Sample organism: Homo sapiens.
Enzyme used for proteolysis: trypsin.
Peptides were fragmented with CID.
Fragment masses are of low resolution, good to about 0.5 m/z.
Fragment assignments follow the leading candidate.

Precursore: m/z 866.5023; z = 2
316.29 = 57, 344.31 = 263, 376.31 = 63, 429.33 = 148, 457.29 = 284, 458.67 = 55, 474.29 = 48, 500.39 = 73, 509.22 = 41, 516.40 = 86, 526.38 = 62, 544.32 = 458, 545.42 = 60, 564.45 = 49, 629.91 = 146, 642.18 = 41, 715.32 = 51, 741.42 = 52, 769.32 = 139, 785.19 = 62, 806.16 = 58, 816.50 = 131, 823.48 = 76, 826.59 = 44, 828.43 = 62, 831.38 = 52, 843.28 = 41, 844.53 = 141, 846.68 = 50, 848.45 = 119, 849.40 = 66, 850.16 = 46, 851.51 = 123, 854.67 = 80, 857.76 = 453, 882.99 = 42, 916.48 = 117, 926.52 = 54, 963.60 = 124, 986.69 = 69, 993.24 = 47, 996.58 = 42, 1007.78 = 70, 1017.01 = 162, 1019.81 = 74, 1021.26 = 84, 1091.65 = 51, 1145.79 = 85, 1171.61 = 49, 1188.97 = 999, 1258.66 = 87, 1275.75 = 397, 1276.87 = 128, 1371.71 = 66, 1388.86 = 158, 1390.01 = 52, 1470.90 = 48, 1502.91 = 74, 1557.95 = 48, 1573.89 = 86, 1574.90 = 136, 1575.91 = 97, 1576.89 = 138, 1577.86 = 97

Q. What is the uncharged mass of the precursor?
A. Evaluating 2 × (m/z − 1.00728) gives 1730.990 Da.

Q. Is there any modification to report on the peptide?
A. Yes. Present: a TMT 6/10/11-plex tag on the N-terminus.

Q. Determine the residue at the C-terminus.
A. The residue is arginine (R).

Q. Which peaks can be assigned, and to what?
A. y4+ 474.29, y6+ +QL 715.32, y7+ +T 816.50, y8+ +F 963.60, y9+ +Q 1091.65, y11+ +SP 1275.75, y12+ +L 1388.86, b1+ +(tmt)-N 344.31, b2+ +L 457.29, b3+ +S 544.32, b5+ +PQ 769.32, b6+ +F 916.48, b8+ +TQ 1145.79, b9+ +L 1258.66, b11+ +LV 1470.90, b12+ +S 1557.95, y10-NH3+ 1171.61, b3-H2O+ 526.38, a1+ 316.29, a2+ 429.33, a3+ 516.40, a5+ 741.42, precursor-H2O++ 857.76, b3+ 13C 545.42, y11+ 13C 1276.87, y12+ 13C 1390.01

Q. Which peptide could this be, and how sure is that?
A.
#1 (tmt)-NLSPQFTQLLVSR, probability 99%

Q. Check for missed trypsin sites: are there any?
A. No, none.

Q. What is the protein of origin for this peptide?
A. Peflin (PEF1, Q9UBV8), residues 216 to 228.

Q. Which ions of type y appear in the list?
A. y4, y6, y7, y8, y9, y11 and y12.

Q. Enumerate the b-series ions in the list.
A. b1, b2, b3, b5, b6, b8, b9, b11 and b12.